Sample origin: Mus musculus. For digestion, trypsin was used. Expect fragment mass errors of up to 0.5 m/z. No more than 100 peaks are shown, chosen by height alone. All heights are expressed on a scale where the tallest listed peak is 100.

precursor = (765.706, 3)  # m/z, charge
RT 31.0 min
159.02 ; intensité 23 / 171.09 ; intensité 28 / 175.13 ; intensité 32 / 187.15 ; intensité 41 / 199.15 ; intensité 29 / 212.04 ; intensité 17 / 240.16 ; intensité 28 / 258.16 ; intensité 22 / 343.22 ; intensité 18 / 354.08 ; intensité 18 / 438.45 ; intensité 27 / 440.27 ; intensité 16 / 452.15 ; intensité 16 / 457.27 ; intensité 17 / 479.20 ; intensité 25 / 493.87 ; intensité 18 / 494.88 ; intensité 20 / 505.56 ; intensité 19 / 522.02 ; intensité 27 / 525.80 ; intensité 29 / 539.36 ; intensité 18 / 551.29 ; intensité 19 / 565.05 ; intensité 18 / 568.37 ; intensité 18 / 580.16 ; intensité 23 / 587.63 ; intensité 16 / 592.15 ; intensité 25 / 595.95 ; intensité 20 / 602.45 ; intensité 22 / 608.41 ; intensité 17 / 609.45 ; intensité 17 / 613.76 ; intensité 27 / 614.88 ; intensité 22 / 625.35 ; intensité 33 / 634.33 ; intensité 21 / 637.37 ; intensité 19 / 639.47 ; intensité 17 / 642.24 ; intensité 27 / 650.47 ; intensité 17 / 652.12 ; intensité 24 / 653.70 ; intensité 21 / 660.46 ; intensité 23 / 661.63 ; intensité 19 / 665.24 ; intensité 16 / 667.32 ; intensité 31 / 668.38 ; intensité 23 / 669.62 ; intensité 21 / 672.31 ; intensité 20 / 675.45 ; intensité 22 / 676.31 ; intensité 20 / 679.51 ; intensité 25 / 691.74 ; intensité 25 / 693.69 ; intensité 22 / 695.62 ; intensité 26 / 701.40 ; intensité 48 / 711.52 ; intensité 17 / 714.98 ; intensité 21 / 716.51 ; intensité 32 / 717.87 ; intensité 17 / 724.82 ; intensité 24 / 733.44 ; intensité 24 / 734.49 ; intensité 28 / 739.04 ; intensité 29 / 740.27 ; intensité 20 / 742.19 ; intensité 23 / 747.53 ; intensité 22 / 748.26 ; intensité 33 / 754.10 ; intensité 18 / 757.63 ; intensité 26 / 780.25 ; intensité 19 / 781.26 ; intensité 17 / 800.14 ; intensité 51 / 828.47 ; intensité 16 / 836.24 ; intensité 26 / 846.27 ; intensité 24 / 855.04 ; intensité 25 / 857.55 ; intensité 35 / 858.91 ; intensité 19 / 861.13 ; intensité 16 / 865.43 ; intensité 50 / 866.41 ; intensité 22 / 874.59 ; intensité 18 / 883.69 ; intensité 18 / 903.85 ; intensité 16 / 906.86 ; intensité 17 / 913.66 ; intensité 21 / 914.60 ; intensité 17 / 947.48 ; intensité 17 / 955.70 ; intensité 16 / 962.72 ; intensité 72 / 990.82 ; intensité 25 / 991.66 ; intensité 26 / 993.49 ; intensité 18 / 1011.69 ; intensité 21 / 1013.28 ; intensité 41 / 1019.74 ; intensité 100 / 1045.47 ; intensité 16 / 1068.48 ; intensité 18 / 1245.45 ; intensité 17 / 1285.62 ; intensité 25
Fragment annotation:
b2: 159.02
y1: 175.13
b3-H2O: 240.16
b3: 258.16
y4: 592.15
b13++: 652.12
y13++: 800.14
y14++: 857.55
y7: 865.43
y7 13C: 866.41
y16++: 962.72
y8: 993.49
y18++: 1019.74
y10: 1285.62
Best hit: ASVGGPLDGQKEYKVSSC[Carbamidomethyl]EQR
Confidence: 0.99
Elemental formula: C95H155N29O35S; Monoisotopic mass: 2294.0961 Da; Intensity explained: 22%; Bonds covered: 10 of 20; Source protein: Palladin (Palld, Q9ET54); Location: 972-992; Observed mass: 2294.096 Da; Residues whose order the peaks leave open: A1-S2, P6-L7, G9-K11, E12-Y13, V15-S17, C18-Q20